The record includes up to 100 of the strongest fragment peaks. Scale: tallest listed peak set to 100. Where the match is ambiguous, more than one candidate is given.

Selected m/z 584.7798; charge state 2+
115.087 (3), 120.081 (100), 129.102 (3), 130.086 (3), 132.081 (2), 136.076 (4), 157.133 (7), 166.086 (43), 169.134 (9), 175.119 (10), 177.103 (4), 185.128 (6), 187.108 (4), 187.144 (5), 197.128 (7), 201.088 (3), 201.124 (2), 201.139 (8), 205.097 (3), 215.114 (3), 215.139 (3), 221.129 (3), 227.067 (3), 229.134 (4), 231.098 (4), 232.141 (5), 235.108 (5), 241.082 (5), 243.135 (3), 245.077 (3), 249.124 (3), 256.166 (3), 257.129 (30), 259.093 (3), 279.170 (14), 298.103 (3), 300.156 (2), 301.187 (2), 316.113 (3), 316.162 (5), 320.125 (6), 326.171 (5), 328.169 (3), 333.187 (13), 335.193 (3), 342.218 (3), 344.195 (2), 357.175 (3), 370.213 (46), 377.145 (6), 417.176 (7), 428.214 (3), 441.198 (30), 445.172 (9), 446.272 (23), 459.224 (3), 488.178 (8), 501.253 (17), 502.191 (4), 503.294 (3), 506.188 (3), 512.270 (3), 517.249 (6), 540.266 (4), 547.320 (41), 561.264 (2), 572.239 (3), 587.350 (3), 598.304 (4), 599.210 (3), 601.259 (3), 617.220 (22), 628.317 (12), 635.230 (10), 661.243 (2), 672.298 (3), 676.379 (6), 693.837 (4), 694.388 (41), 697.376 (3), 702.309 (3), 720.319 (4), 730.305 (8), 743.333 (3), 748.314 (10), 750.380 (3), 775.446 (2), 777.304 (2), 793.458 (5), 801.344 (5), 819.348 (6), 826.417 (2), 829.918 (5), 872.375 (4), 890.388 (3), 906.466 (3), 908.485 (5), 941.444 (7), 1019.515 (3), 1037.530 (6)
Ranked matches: {"EEGFGDIAALF": "very high, 99%"}
Calculated monoisotopic mass: 1167.5448 Da | Error: +0.2 ppm | Share of listed intensity explained: 35% | From protein: Rubrerythrin family protein (GQ588_04790, A0A857DHP0) | Cleavage: one end was not made by the enzyme | Residues the ladder does not order: F4-D6
Ion assignments:
* 120.08 = F immonium
* 166.09 = y1
* 617.22 = b6-H2O
* 279.17 = y2
* 748.31 = b7
* 635.23 = b6
* 445.17 = b4-H2O
* 730.31 = b7-H2O
* 377.15 = internal GFGD
* 819.35 = b8
* 320.13 = internal FGD
* 801.34 = b8-H2O
* 241.08 = b2-H2O
* 231.10 = a2
* 502.19 = b5-H2O
* 872.38 = b9-H2O
* 720.32 = a7
* 298.10 = b3-H2O
* 890.39 = b9
* 256.17 = internal IAA
* 357.18 = internal GDIA
* 316.11 = b3
* 259.09 = b2
* 300.16 = internal DIA

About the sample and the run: The sample was prepared from Dehalobacter restrictus. Digestion was done with trypsin. The fragmentation method was HCD, and the measurements were made on Orbitrap Exploris 480.